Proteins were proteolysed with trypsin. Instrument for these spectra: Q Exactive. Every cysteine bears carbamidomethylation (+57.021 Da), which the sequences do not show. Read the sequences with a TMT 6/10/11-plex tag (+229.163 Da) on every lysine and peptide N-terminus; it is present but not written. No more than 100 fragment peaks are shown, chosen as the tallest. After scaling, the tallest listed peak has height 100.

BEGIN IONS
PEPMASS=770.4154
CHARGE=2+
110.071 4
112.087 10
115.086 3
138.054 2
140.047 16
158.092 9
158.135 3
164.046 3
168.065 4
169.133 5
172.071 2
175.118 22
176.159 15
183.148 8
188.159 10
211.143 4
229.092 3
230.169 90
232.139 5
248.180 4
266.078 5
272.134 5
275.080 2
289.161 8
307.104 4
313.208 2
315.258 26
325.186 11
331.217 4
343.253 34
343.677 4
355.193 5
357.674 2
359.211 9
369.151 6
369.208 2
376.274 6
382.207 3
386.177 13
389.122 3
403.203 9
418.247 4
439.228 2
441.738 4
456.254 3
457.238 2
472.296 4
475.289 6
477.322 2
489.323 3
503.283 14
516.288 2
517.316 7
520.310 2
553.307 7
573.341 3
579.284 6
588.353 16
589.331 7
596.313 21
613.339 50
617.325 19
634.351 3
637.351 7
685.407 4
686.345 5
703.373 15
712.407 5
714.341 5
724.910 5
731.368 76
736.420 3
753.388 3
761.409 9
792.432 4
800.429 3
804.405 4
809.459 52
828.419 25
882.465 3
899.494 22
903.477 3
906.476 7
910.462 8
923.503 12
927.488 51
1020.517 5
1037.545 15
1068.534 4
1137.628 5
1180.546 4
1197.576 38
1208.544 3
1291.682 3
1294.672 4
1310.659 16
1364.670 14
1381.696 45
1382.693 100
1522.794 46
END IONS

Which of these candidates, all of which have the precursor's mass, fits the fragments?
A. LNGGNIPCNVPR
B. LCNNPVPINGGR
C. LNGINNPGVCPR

B, that is, LCNNPVPINGGR. Series b and y, matched ions: 3 for A, 18 for B and 3 for C.

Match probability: 99%
Annotated peaks: y1 (175.118) | y2 (232.139) | y3 (289.161) | y4 (403.203) | y5 (516.288) | y6 (613.339) | y7 (712.407) | y8 (809.459) | y9 (923.503) | y10 (1037.545) | y11 (1197.576) | b1 (343.253) | b2 (503.283) | b3 (617.325) | b4 (731.368) | b5 (828.419) | b6 (927.488) | b8 (1137.628) | y1-NH3 (158.092) | y3-NH3 (272.134) | y4-NH3 (386.177) | y6-NH3 (596.313) | y8-NH3 (792.432) | y9-NH3 (906.476) | y10-NH3 (1020.517) | y11-NH3 (1180.546) | b4-NH3 (714.341) | b6-NH3 (910.462) | a1 (315.258) | a2 (475.289) | a3 (589.331) | a4 (703.373) | a5 (800.429) | a6 (899.494) | prec-H2O 2+ (761.409) | int. NG (172.071) | int. PI-CO (183.148) | int. PI (211.143) | int. NN (229.092) | int. CN (275.080) | int. PIN (325.186) | int. PING (382.207) | int. CNN (389.122) | int. PINGG (439.228) | imm(R-NH3) (112.087) | whole tag (230.169)